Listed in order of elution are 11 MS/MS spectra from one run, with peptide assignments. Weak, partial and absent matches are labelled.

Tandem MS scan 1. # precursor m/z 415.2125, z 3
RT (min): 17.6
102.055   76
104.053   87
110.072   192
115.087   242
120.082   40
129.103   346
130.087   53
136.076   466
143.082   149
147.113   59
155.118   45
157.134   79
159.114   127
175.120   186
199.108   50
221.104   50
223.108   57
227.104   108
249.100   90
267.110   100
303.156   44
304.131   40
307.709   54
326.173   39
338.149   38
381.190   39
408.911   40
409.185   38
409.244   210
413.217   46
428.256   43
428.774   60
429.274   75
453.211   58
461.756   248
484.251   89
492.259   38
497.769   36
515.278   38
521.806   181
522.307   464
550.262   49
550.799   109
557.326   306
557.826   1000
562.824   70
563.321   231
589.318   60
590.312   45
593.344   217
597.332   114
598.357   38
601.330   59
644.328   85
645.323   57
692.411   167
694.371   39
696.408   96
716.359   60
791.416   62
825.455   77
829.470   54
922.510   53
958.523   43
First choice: SVHEPMYT[Dehydrated]GLK (60%)
Neutral mass: 1242.616 Da
Matched peaks:
y1 147.11
y3^2+ 159.11
y5 563.32
y7 791.42
b4 453.21
b5 550.26
y1-H2O 129.10
y1-NH3 130.09
imm. E 102.06
imm. M 104.05
imm. H 110.07
imm. Y 136.08

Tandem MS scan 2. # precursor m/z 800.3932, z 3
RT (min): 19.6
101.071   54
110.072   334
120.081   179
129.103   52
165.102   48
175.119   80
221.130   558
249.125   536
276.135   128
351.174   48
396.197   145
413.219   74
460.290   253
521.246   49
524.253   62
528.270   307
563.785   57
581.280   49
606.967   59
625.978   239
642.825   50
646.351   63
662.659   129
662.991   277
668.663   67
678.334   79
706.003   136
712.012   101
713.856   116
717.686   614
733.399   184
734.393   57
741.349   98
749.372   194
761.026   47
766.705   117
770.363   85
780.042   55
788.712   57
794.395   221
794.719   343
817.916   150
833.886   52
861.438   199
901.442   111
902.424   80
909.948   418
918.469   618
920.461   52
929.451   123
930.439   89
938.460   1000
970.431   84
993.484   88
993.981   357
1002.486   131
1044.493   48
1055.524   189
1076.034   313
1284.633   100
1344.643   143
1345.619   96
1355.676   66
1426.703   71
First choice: TFFQGPSHAAAGTAHGQSADLTAR (99%)
Modifications: none; Elemental formula: C103H155N33O34; Backbone bonds with an ion: 19 of 23; Neutral mass: 2398.158 Da; Stretches of unproven order: G12-T13, A19-D20, L21-A23
Matched peaks:
y1 175.12
y4 460.29
y6 646.35
y8 861.44
y9 918.47
y10 1055.52
y10^2+ 528.27
y11^2+ 563.79
y13 1284.63
y13^2+ 642.83
y14 1355.68
y15 1426.70
y15^2+ 713.86
y16^2+ 749.37
y17^2+ 817.92
y19^2+ 909.95
y20^2+ 938.46
y21^2+ 1002.49
y21^3+ 668.66
y22^2+ 1076.03
y22^3+ 717.69
y23^3+ 766.71
b2 249.13
b3 396.20
b4 524.25
b5 581.28
b6 678.33
b8 902.42
b10 1044.49
b14 1344.64
b15^2+ 741.35
b17^2+ 833.89
b20^2+ 970.43
y3-H2O^2+ 165.10
y9-NH3 901.44
y20-H2O^2+ 929.45
y21-H2O^2+ 993.48
y21-NH3^2+ 993.98
a2 221.13
p-H2O^3+ 794.40
p-NH3^3+ 794.72
internal FQ 276.14
imm. Q 101.07
imm. H 110.07
imm. F 120.08

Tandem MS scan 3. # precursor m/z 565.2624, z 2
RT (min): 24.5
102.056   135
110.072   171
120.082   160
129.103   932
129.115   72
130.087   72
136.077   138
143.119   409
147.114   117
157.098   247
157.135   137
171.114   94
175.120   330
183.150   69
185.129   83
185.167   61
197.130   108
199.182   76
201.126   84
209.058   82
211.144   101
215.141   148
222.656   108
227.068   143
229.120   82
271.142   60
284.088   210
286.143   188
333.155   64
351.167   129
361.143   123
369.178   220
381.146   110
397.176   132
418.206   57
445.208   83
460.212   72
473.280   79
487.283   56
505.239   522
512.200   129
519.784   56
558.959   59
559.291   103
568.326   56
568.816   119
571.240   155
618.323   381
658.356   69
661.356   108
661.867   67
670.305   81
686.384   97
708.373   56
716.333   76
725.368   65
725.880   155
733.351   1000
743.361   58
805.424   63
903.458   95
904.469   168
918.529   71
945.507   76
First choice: EN[Ammonia-loss]GIDLSQDR (75%)
Neutral mass: 1128.510 Da
Matched peaks:
y1 175.12
y3 418.21
y4 505.24
y5 618.32
y6 733.35
y8 903.46
b2 227.07
b3 284.09
b4 397.18
b5 512.20
b2-H2O 209.06
a1 102.06
a4 369.18
internal GID 286.14
imm. R 129.12

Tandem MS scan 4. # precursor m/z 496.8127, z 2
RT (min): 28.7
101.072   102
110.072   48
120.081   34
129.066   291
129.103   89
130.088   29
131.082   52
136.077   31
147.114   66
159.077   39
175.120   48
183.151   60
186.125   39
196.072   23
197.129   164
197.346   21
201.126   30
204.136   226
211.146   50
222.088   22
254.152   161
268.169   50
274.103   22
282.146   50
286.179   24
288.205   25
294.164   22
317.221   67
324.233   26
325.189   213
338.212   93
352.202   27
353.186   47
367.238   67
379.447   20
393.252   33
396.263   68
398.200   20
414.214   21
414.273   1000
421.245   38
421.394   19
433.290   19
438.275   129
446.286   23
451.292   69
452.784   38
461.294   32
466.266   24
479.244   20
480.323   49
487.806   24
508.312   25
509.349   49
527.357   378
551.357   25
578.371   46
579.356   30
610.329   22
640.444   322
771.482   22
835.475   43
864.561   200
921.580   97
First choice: AGQ[Ammonia-loss]ILLPLGK (75%)
Neutral mass: 991.611 Da
Matched peaks:
y1 147.11
y2 204.14
y3 317.22
y4 414.27
y5 527.36
y6 640.44
y8 864.56
y9 921.58
y9^2+ 461.29
b2 129.07
b4 353.19
b5 466.27
b6 579.36
y1-H2O 129.10
y1-NH3 130.09
y2-H2O 186.13
y4-H2O 396.26
y9-NH3^2+ 452.78
b3-H2O 222.09
b8-H2O 771.48
a2 101.07
a4 325.19
a5 438.28
a6 551.36
p-H2O^2+ 487.81
internal LP-CO 183.15
internal LP 211.15
internal PLG 268.17
internal GQ[Ammonia-loss]I 282.15
internal LLP 324.23
internal Q[Ammonia-loss]IL 338.21
internal Q[Ammonia-loss]ILL 451.29

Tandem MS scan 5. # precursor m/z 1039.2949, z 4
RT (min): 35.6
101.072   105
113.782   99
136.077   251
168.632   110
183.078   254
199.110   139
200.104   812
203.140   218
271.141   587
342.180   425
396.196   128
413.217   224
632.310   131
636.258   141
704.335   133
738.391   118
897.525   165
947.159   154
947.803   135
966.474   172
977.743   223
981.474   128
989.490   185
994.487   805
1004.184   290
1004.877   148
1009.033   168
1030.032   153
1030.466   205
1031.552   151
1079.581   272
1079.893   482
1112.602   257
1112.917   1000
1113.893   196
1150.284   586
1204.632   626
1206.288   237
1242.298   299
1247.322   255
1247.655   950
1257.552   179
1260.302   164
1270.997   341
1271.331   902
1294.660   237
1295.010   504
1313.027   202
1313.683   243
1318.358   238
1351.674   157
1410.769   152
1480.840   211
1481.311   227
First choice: AQAAAQYLVNLGIGADRLSTVSYGKERPLDPGTSEAAYAK as its M+2 isotope (35%); else AQAAAQYLVN[Deamidated]LGIGADRLSTVSYGKERPLDPGTSEAAYAK as its M+1 isotope (20%)
The extra dalton could be deamidation or an isotope peak.
Neutral mass: 4153.150 Da (M+2 peak)
Matched peaks (first sequence):
y10 994.49
y14^2+ 738.39
y27^3+ 947.16
y32^3+ 1112.60
y33^3+ 1150.28
y34^3+ 1204.63
y35^3+ 1247.32
y36^3+ 1271.00
y37^3+ 1294.66
y38^3+ 1318.36
b2 200.10
b3 271.14
b4 342.18
b5 413.22
b7 704.34
b2-NH3 183.08
b5-NH3 396.20
imm. Q 101.07
imm. Y 136.08
y35^3+ isotope 1247.66
y36^3+ isotope 1271.33

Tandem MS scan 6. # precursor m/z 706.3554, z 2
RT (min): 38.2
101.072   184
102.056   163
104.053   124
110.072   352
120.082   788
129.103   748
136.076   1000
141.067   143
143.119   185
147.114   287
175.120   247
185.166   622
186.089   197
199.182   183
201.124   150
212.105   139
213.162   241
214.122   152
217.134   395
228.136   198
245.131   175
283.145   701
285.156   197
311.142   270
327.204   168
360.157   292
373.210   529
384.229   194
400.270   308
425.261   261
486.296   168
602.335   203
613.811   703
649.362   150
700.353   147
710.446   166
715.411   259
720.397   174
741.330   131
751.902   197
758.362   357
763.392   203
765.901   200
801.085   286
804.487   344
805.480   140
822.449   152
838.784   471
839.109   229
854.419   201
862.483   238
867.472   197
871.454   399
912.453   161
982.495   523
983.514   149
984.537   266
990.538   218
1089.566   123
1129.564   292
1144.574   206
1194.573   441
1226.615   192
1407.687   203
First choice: ANPFN[Deamidated]FAYLPEK (99%)
Modifications: deamidation on N5; Elemental formula: C68H94N14O19; Backbone bonds with an ion: 9 of 11; Neutral mass: 1410.696 Da; Stretches of unproven order: A1-N2, P10-E11
Matched peaks:
y1 147.11
y3 373.21
y4 486.30
y5 649.36
y6 720.40
y7 867.47
y8 982.50
y9 1129.56
y10 1226.62
y10^2+ 613.81
b2 186.09
b3 283.15
y1-H2O 129.10
internal PFN[Deamidated] 360.16
internal PFN[Deamidated]FAY 741.33
imm. E 102.06
imm. F 120.08
imm. Y 136.08

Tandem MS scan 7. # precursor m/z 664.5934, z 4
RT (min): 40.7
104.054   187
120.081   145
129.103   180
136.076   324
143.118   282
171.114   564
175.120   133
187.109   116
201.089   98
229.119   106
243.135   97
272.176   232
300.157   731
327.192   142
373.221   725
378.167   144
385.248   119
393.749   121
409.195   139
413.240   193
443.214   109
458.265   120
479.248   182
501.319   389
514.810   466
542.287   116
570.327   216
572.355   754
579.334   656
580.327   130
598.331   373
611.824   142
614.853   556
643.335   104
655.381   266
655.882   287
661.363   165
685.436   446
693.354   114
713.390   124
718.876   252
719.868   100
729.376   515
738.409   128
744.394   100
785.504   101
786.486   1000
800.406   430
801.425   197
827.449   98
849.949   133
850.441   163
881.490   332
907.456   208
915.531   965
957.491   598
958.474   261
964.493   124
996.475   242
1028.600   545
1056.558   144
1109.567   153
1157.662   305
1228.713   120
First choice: VVRQDMLN[Deamidated]VYDVLLHDHVVMMK (99%)
Modifications: deamidation on N8; Elemental formula: C117H191N31O33S3; Backbone bonds with an ion: 12 of 21; Neutral mass: 2654.344 Da; Stretches of unproven order: V1-D5, H15-D16, H17-V19, M20-K22
Matched peaks:
y3 409.20
y6 744.39
y8 996.48
y9 1109.57
y10^2+ 611.82
y11^2+ 661.36
y12^2+ 718.88
y13^2+ 800.41
y14^2+ 849.95
y15^2+ 907.46
b5 598.33
b6 729.38
b8 957.49
b8^2+ 479.25
b9 1056.56
y1-H2O 129.10
b5-H2O 580.33
internal N[Deamidated]VY 378.17
imm. M 104.05
imm. Y 136.08

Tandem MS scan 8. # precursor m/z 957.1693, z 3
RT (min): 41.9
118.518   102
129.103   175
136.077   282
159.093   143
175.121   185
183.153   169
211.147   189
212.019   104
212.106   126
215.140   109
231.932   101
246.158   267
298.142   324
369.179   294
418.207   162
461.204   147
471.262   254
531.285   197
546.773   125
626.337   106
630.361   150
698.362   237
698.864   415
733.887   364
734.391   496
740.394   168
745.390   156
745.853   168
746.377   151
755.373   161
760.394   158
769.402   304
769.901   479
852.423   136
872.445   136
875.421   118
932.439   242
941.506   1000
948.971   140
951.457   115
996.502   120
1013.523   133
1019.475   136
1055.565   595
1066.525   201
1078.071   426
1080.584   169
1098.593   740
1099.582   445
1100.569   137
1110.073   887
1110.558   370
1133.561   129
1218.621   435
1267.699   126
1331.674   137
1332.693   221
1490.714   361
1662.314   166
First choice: ETIEELRGGLPAEAALYNPVDVLGDAR as its M+1 isotope (98%)
Modifications: none; Elemental formula: C125H202N34O43; Backbone bonds with an ion: 13 of 26; Neutral mass: 2868.486 Da (M+1 peak); Stretches of unproven order: E1-L10, P11-E13, P19-V20, G24-D25
Matched peaks:
y1 175.12
y2 246.16
y4 418.21
y5 531.29
y6 630.36
y7 745.39
y9 941.51
y9^2+ 471.26
y10 1055.57
y11 1218.62
y12 1331.67
b10 1098.59
b13^2+ 698.36
b14^2+ 733.89
b15^2+ 769.40
b10-H2O 1080.58
b15-H2O^2+ 760.39
internal PAE 298.14
internal PAEA 369.18
imm. Y 136.08
b13^2+ isotope 698.86
b14^2+ isotope 734.39
b15^2+ isotope 769.90

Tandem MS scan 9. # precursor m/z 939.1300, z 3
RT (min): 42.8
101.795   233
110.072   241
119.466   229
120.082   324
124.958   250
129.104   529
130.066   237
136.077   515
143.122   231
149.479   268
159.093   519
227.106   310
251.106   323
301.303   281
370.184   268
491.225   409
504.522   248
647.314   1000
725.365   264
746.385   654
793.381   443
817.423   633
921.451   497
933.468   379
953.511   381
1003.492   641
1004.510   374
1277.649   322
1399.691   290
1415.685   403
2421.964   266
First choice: AYGADGAPLWQTPAPDTVWAVGVSGDGR as its M+1 isotope (60%)
Neutral mass: 2814.368 Da (M+1 peak)
Matched peaks:
y5 491.23
y7 647.31
y8 746.39
y9 817.42
y10 1003.49
y14 1415.69
b14 1399.69
imm. Y 136.08
imm. W 159.09

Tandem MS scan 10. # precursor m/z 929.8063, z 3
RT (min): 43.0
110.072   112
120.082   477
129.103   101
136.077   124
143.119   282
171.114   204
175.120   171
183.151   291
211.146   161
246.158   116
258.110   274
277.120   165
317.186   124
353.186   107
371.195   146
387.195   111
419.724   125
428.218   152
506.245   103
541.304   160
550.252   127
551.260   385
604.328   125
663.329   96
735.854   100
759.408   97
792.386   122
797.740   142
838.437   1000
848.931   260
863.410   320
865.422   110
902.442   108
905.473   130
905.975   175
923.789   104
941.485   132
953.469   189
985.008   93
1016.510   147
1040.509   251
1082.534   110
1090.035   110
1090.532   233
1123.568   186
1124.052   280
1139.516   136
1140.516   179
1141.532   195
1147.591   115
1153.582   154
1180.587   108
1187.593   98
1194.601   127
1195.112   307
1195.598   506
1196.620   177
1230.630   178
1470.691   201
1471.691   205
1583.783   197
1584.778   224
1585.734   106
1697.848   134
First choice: unknown
Neutral mass: 2786.397 Da

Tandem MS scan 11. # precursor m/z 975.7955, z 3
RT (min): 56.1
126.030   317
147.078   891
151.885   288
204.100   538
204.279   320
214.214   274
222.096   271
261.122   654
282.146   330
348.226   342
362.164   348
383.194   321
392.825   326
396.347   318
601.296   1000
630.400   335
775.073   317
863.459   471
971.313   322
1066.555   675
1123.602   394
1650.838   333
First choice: DLFTAGQFEQAMDEAFGPPSALPAATGGQ as its M+1 isotope (60%)
Neutral mass: 2924.365 Da (M+1 peak)
Matched peaks:
y1 147.08
y2 204.10
y3 261.12
y4 362.16
y7 601.30
y12 1066.56
y13 1123.60
internal PPS 282.15

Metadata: Proteins were proteolysed with trypsin. The spectra come from Orbitrap Exploris 480, and fragmentation was by HCD.